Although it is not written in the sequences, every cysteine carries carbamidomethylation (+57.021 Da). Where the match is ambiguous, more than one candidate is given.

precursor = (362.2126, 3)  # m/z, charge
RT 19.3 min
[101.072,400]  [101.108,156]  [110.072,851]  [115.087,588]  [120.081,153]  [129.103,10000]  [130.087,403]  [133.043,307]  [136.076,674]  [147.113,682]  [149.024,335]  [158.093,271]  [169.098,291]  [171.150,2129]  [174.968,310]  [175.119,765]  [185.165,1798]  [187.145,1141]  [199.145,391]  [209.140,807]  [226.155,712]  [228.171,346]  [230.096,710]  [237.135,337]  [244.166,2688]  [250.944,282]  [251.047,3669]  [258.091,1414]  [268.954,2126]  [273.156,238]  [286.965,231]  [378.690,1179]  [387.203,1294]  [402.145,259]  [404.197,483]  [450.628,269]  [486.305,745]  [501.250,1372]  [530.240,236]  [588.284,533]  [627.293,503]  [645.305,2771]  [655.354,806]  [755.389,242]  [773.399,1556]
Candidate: IVVKGSPCPK
Match probability: 0.99
PTMs: only the fixed ones
Formula: C48H85N13O13S
Calculated mass: 1083.6111 Da
Intensity explained: 57%
Residues the ladder does not order: I1-V3
Assignments:
101.108  K immonium
129.103  y1-H2O
130.087  y1-NH3
133.043  C(cam) immonium
147.113  y1
185.165  a2
226.155  y2-H2O
244.166  y2
273.156  internal KGS
378.690  y7-NH3++
387.203  y7++
402.145  internal GSPC
404.197  y3
501.250  y4
588.284  y5
627.293  y6-H2O
645.305  y6
755.389  y7-H2O
773.399  y7

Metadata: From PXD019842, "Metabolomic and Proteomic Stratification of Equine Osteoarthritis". Taxon: Equus caballus. The sample: material: synovial fluid; extract: native (no depletion). Proteins were cut into peptides with trypsin. The instrument was Q Exactive.